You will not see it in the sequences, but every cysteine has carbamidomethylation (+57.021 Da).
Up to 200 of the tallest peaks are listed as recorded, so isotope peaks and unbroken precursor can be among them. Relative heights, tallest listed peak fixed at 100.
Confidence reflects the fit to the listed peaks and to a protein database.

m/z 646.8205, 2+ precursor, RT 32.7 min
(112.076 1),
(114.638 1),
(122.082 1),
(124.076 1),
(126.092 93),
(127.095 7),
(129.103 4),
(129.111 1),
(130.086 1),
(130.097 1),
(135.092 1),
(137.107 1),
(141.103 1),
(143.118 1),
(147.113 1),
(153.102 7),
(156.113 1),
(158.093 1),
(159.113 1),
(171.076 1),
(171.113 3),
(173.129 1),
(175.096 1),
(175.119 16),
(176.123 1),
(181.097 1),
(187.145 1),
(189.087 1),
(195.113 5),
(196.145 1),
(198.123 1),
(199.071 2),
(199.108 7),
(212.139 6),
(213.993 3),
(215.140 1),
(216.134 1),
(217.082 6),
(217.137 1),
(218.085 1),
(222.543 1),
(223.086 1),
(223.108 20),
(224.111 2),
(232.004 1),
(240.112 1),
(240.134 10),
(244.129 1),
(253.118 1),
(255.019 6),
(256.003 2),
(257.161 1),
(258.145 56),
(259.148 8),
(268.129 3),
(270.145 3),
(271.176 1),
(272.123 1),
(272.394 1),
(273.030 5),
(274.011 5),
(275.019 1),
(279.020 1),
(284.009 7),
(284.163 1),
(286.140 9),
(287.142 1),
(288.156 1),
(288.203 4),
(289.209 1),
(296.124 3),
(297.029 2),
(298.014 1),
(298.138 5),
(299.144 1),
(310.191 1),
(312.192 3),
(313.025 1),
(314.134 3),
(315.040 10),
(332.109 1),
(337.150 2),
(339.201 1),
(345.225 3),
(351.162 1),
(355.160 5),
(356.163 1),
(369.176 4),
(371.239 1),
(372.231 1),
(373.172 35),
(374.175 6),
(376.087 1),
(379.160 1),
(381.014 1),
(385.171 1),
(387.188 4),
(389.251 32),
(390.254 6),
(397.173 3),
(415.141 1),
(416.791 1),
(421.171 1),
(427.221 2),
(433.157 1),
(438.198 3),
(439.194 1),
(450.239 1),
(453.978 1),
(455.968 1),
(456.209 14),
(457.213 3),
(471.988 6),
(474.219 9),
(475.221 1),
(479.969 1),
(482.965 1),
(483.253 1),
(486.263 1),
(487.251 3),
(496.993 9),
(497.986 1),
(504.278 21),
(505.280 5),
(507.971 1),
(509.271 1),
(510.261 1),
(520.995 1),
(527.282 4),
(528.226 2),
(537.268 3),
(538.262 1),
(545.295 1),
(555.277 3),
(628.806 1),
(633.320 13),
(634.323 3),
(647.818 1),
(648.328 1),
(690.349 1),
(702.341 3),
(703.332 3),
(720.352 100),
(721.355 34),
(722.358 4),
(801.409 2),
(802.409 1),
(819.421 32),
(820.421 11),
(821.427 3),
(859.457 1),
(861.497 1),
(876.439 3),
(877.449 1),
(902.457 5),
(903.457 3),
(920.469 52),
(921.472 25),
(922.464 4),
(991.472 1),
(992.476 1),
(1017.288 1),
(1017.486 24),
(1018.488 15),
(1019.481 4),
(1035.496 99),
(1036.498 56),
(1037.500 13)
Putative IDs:
#1 (+42.01)-SKDTVSEDTIR, probability 0.99
Theoretical neutral mass: 1291.6256 Da; Precursor mass error: +0.7 ppm; Bond coverage: 9 of 10; Source protein: Ribosome-recycling factor, mitochondrial (MRRF, Q96E11); Residues: 222-232; Protein's organism: Homo sapiens; Observed mass: 1291.626 Da; Stretches of unproven order: S1-K2
Peak identities:
| m/z | ion |
|---|---|
| 158.093 | y1-NH3 |
| 175.119 | y1 |
| 176.123 | y1 13C |
| 187.145 | int. TI-CO |
| 189.087 | int. DT-CO |
| 199.071 | int. DT-H2O |
| 215.140 | int. TI |
| 216.134 | int. KD-CO |
| 217.082 | int. DT |
| 218.085 | int. DT 13C |
| 240.134 | b2-H2O |
| 244.129 | int. KD |
| 258.145 | b2 |
| 259.148 | b2 13C |
| 270.145 | int. TVS-H2O |
| 271.176 | y2-NH3 |
| 288.156 | int. TVS |
| 288.203 | y2 |
| 289.209 | y2 13C |
| 332.109 | int. SED |
| 355.160 | b3-H2O |
| 356.163 | b3-H2O 13C |
| 371.239 | y3-H2O |
| 373.172 | b3 |
| 374.175 | b3 13C |
| 389.251 | y3 |
| 390.254 | y3 13C |
| 433.157 | int. SEDT |
| 456.209 | b4-H2O |
| 457.213 | b4-H2O 13C |
| 474.219 | b4 |
| 475.221 | b4 13C |
| 486.263 | y4-H2O |
| 487.251 | y4-NH3 |
| 504.278 | y4 |
| 505.280 | y4 13C |
| 555.277 | b5-H2O |
| 633.320 | y5 |
| 634.323 | y5 13C |
| 702.341 | y6-H2O |
| 703.332 | y6-NH3 |
| 720.352 | y6 |
| 721.355 | y6 13C |
| 722.358 | y6 13C2 |
| 801.409 | y7-H2O |
| 802.409 | y7-H2O 13C |
| 819.421 | y7 |
| 820.421 | y7 13C |
| 821.427 | y7 13C2 |
| 902.457 | y8-H2O |
| 903.457 | y8-H2O 13C |
| 920.469 | y8 |
| 921.472 | y8 13C |
| 1017.486 | y9-H2O |
| 1018.488 | y9-H2O 13C |
| 1035.496 | y9 |
| 1036.498 | y9 13C |
| 1037.500 | y9 13C2 |

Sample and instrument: The sample was taken from Homo sapiens. Proteins were subjected to digestion with trypsin. For these spectra the fragmentation method was HCD.